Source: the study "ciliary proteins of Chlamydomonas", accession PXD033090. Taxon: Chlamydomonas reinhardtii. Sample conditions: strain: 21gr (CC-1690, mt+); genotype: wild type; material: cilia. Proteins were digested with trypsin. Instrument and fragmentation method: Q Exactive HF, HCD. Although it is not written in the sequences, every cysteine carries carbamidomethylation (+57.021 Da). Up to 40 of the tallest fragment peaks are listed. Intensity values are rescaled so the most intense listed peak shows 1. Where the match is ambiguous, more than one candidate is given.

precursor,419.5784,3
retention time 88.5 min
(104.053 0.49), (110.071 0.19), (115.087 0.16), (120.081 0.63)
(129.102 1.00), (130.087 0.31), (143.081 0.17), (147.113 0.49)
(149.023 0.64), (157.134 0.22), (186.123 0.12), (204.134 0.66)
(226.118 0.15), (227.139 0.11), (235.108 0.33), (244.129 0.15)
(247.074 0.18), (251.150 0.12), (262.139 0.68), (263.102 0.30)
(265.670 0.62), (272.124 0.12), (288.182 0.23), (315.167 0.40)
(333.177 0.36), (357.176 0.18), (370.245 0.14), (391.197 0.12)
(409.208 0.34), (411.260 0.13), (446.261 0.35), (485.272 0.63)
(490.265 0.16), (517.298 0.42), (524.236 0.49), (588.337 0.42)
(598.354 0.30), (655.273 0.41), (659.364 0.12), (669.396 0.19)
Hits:
- KLQDLAAALEGK (prob. 0.99)
Modifications: none; Calculated monoisotopic mass: 1255.7136 Da; Matched intensity: 45%; Source protein: Uncharacterized protein (CHLRE_03g161550v5, A8IFZ1); Organism: Chlamydomonas reinhardtii; Neutral mass: 1255.713 Da
What each peak is: 147.113 is y1; 204.134 is y2; 333.177 is y3; 446.261 is y4; 517.298 is y5; 588.337 is y6; 370.245 is b3; 485.272 is b4; 598.354 is b5; 669.396 is b6; 129.102 is y1-H2O; 130.087 is y1-NH3; 186.123 is y2-H2O; 315.167 is y3-H2O; 357.176 is LQD internal
Looks chimeric with: VKDFIMDFDK, charge 3, m/z 419.88; its peaks: 262.139 is y2; 409.208 is y3; 490.265 is b4; 524.236 is y4; 655.273 is y5